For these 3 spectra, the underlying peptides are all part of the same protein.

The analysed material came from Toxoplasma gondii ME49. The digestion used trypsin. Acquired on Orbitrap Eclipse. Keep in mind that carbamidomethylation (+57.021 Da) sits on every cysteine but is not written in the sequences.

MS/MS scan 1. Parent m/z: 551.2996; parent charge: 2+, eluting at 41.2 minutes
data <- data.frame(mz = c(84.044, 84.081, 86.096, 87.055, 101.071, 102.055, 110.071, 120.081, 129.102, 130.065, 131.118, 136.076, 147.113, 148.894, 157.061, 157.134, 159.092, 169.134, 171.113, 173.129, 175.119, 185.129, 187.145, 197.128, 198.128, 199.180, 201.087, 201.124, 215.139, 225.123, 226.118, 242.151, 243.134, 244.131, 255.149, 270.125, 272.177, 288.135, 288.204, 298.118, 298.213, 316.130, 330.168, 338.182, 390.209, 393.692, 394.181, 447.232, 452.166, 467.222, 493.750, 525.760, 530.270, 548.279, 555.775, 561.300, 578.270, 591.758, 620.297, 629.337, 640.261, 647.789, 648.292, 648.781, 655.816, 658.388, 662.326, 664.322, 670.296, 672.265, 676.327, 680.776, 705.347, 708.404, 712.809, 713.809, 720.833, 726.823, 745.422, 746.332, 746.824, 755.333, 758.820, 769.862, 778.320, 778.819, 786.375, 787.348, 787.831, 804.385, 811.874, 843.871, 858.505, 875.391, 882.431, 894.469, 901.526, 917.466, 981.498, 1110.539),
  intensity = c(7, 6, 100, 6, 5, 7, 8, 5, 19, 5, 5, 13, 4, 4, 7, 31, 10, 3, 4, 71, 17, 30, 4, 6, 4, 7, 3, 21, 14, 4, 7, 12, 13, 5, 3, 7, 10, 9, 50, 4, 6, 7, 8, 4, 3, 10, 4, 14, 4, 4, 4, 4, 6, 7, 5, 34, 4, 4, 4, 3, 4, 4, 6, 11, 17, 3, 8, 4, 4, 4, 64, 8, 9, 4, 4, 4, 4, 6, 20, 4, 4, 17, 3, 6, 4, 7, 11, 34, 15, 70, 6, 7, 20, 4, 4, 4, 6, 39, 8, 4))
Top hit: ALIQDGTDIR, 0.99
Marked peaks: 175.119 (y1), 288.204 (y2), 561.300 (y5), 676.327 (y6), 804.385 (y7), 917.466 (y8), 185.129 (b2), 298.213 (b3), 786.375 (y7-H2O), 393.692 (y7-H2O^2), 394.181 (y7-NH3^2), 157.134 (a2), 242.151 (IQ internal), 330.168 (TDI internal), 84.044 (imm. Q-NH3), 86.096 (imm. L/I), 101.071 (imm. Q)
Further peaks fit a co-eluting peptide: LEVAEESGEKIEYR, charge 3, m/z 551.28; its peaks: 243.134 (b2), 338.182 (y2), 467.222 (y3), 708.404 (y5), 894.469 (y7), 981.498 (y8), 1110.539 (y9)

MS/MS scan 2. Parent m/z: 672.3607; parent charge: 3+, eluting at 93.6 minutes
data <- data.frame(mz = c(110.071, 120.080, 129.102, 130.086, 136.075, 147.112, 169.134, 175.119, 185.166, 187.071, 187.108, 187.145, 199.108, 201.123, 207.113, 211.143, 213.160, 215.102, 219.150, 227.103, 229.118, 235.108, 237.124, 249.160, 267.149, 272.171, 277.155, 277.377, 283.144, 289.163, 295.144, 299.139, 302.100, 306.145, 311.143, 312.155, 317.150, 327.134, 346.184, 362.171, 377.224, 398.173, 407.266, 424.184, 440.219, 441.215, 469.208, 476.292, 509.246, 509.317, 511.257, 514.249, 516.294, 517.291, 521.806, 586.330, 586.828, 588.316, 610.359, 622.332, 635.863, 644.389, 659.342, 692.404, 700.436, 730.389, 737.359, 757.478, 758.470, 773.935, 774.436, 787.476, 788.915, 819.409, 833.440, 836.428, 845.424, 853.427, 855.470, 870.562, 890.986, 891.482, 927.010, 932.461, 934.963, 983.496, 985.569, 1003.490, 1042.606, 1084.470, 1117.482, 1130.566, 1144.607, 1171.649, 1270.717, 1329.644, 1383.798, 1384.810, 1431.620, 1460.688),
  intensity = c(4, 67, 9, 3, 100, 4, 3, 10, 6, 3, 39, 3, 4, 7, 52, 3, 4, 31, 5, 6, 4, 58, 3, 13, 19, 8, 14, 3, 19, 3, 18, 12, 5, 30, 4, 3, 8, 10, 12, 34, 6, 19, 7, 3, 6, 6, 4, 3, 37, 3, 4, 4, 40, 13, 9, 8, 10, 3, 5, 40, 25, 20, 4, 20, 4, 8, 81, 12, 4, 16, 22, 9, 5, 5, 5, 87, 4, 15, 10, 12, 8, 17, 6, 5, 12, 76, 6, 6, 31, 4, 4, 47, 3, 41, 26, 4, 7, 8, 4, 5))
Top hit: YAAYYLVEGDLLKPFPR, 0.99
Marked peaks: 175.119 (y1), 272.171 (y2), 516.294 (y4), 644.389 (y5), 757.478 (y6), 870.562 (y7), 1042.606 (y9), 521.806 (y9^2), 1171.649 (y10), 586.330 (y10^2), 1270.717 (y11), 635.863 (y11^2), 1383.798 (y12), 692.404 (y12^2), 773.935 (y13^2), 855.470 (y14^2), 890.986 (y15^2), 235.108 (b2), 306.145 (b3), 469.208 (b4), 207.113 (a2), 441.215 (a4), 302.100 (EGD internal), 398.173 (AYY internal), 440.219 (YYL internal), 511.257 (AYYL internal), 120.080 (imm. F), 136.075 (imm. Y), 586.828 (y10^2 13C), 774.436 (y13^2 13C), 1384.810 (y12 13C)
Further peaks fit a co-eluting peptide: FYEERFPDVEDLVMVK, charge 3, m/z 672.66; its peaks: 147.112 (y1), 377.224 (y3), 476.292 (y4), 833.440 (y7), 1084.470 (b8)

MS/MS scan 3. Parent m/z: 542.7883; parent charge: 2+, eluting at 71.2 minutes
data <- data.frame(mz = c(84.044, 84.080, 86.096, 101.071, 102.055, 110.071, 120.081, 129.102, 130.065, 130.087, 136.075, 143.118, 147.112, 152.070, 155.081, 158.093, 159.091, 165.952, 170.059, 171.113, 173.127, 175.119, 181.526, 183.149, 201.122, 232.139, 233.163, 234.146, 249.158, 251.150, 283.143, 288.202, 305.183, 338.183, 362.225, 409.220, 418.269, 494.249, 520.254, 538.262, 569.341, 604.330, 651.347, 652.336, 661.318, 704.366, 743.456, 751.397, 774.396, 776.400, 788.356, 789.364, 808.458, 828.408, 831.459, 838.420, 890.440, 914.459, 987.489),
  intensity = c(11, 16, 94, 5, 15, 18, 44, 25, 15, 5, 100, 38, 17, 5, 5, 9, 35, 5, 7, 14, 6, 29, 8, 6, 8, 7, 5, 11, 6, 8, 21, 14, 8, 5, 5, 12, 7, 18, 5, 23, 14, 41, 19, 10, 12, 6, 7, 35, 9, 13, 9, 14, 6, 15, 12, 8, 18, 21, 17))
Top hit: GLYFADLASK, 0.99
Marked peaks: 147.112 (y1), 234.146 (y2), 305.183 (y3), 418.269 (y4), 604.330 (y6), 751.397 (y7), 914.459 (y8), 171.113 (b2), 129.102 (y1-H2O), 130.087 (y1-NH3), 143.118 (a2), 84.080 (imm. K-NH3), 86.096 (imm. L/I), 120.081 (imm. F), 136.075 (imm. Y)
Further peaks fit a co-eluting peptide: IHSSYAEWLEAYR, charge 3, m/z 542.26; its peaks: 175.119 (y1), 251.150 (b2), 338.183 (b3), 409.220 (y3), 538.262 (y4), 651.347 (y5), 788.356 (b7)

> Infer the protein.
Poly [ADP-ribose] polymerase (TGME49_270840, S8GIX6).

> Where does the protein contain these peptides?
ALIQDGTDIR (172-181), YAAYYLVEGDLLKPFPR (401-417), GLYFADLASK (867-876).

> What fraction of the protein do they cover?
4% of the protein: 37 of 1012 residues.